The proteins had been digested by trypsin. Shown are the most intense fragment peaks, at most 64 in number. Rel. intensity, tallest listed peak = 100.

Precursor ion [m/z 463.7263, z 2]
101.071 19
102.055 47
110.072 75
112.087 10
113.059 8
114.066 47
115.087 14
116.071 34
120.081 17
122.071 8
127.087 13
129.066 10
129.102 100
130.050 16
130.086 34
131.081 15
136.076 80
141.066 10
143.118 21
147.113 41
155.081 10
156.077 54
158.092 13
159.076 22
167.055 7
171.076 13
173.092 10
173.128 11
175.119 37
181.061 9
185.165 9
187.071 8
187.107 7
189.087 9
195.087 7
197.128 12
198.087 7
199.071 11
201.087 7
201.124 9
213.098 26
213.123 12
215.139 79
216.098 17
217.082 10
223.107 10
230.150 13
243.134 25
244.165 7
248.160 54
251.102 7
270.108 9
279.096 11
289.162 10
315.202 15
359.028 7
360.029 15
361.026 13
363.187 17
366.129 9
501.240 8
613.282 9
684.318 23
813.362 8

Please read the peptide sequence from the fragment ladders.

In neutral form, the 2+ precursor at m/z 463.7263 has a mass of 925.438 Da.

y ladder, starting at 19.018 for water plus a proton, read from the C-terminus:
y1 147.113: +128.095 = K
y2 248.160: +101.047 = T
y3 363.187: +115.027 = D
y5 613.282: +250.095 = a gap (could be S + Y, in either order)
y6 684.318: +71.036 = A
y7 813.362: +129.044 = E
Going from the last y ion to the whole peptide (MH+): 113.08 = L/I

So far the sequence reads LEA{250.095}DTK, with masses in place of the unread parts. L = Leu or Ile.

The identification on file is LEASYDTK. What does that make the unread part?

The gap of 250.095 is SY, calculated 250.095.
The whole peptide comes to 925.439 Da, against 925.438 measured.

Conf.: 0.99
Labelled peaks:
  102.055 E immonium
  129.102 y(1)-H2O
  130.086 y(1)-NH3
  136.076 Y immonium
  147.113 y(1)
  215.139 a(2)
  230.150 y(2)-H2O
  243.134 b(2)
  248.160 y(2)
  363.187 y(3)
  366.129 int(SYD)
  613.282 y(5)
  684.318 y(6)
  813.362 y(7)